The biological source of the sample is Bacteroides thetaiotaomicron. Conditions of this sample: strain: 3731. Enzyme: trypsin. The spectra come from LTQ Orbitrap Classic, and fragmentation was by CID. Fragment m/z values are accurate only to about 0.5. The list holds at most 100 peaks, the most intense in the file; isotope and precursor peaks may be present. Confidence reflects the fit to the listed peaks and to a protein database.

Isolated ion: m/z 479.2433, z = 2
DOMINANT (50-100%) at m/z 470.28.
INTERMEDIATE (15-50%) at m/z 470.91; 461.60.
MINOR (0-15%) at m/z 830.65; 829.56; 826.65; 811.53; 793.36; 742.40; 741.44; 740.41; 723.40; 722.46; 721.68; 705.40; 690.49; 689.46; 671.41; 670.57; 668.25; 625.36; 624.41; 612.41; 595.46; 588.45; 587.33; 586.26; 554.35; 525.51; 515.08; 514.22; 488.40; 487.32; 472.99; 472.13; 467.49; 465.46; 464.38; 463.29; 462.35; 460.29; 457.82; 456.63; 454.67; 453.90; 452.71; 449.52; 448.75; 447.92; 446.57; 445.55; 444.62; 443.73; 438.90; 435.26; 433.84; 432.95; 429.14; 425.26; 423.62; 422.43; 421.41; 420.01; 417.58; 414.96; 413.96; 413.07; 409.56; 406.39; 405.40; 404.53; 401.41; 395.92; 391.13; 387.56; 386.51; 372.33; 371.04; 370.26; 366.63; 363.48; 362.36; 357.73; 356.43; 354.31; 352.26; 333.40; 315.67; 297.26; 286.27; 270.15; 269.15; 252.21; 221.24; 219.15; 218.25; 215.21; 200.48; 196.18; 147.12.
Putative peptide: MHTIAADAK (0.99)
PTMs: none
Elemental formula: C40H68N12O13S
Calculated mass: 956.4750 Da
Precursor error: -3.0 ppm
Intensity explained: 55%
Backbone bonds with an ion: 4 of 8
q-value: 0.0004
Explained peaks: 218.25 y2, 269.15 b2, 406.39 b8^2, 470.28 prec-H2O^2, 588.45 y6, 689.46 y7, 690.49 y7 iso1, 722.46 b7-H2O, 723.40 b7-H2O iso1, 740.41 b7, 741.44 b7 iso1